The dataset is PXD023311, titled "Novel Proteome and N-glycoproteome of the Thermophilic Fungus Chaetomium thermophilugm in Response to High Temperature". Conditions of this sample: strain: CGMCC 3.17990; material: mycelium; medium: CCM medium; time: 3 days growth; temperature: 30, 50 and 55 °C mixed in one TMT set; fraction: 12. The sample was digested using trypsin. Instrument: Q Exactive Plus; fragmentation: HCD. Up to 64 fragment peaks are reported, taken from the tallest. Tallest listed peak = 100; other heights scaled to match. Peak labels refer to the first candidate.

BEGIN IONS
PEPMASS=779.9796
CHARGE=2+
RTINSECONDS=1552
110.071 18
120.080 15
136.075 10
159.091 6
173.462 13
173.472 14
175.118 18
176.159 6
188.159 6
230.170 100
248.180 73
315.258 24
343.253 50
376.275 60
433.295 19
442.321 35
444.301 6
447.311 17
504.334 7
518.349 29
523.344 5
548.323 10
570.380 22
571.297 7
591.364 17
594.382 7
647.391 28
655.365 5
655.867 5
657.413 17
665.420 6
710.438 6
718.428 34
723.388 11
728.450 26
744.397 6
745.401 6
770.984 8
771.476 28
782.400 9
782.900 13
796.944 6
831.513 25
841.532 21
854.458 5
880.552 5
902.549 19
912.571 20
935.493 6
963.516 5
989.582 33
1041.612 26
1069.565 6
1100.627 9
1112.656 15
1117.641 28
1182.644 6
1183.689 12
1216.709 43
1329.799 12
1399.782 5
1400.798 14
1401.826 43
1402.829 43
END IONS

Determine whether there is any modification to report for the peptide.
Yes, report a TMT 6/10/11-plex tag on the N-terminus and a TMT 6/10/11-plex tag on K11.

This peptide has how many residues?
Number of residues: 11.

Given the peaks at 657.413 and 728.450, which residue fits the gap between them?
Here the gap is 71.037, a match for alanine (A) with its residue mass of 71.037.

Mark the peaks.
376.275 y(1)+; 447.311 y(2)+; 518.349 y(3)+; 647.391 y(4)+; 718.428 y(5)+; 831.513 y(6)+; 902.549 y(7)+; 989.582 y(8)+; 1117.641 y(9)+; 1216.709 y(10)+; 343.253 b(1)+; 442.321 b(2)+; 570.380 b(3)+; 657.413 b(4)+; 728.450 b(5)+; 841.532 b(6)+; 912.571 b(7)+; 1041.612 b(8)+; 1112.656 b(9)+; 1183.689 b(10)+; 710.438 b(5)-H2O+; 315.258 a(1)+; 230.170 whole tag

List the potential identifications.
* [+229.1629]-IVQSALAEAAK[+229.1629]	confident, 99%

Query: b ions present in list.
b1, b2, b3, b4, b5, b6, b7, b8, b9 and b10.

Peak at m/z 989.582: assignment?
What appears at m/z 989.582 is y(8)+, namely the last 8 residues (SALAEAAK), charge 1+.

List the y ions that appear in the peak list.
y1, y2, y3, y4, y5, y6, y7, y8, y9 and y10.